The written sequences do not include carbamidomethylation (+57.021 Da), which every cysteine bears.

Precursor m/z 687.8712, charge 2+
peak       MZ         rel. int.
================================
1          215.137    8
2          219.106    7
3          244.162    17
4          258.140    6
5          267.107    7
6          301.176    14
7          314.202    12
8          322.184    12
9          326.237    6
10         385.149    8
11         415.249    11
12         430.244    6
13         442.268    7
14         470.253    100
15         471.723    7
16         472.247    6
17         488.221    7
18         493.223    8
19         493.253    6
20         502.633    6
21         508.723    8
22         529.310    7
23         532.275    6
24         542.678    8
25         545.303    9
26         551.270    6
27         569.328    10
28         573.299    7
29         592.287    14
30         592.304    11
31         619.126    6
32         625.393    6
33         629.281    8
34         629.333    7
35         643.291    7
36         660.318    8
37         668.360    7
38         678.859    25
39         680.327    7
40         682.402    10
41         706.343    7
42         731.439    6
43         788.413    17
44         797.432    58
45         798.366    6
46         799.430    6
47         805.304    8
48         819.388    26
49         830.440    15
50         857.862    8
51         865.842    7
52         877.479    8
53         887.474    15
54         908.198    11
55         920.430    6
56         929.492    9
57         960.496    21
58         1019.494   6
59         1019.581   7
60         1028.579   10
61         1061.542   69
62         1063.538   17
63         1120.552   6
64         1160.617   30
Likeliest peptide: TLVTYDLVPEPK, 0.99
Modified residues: none; Formula: C64H103N13O20; Calculated monoisotopic mass: 1373.7442 Da; Mass error: -11.9 ppm; Explained intensity: 51%; Bond coverage: 8 of 11; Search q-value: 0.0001; Termini: one end was not made by the enzyme
Assignments: 215.137 (b2), 244.162 (y2), 314.202 (b3), 415.249 (b4), 470.253 (y4), 472.247 (y8-NH3^2), 493.223 (internal TYDL), 569.328 (y5), 678.859 (parent-H2O^2), 682.402 (y6), 788.413 (b7-H2O), 797.432 (y7), 887.474 (b8-H2O), 960.496 (y8), 1061.542 (y9), 1160.617 (y10)

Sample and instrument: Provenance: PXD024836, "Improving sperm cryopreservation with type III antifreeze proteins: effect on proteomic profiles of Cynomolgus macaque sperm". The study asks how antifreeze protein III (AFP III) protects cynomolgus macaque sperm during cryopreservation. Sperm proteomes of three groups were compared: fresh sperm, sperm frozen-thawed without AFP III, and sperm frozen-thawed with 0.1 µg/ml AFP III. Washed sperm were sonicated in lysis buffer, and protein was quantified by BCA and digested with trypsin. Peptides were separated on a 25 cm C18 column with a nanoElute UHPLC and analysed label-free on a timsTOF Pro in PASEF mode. Sample details: organism: Macaca fascicularis; material: sperm. Protease for the digest: trypsin. Recorded on timsTOF Pro.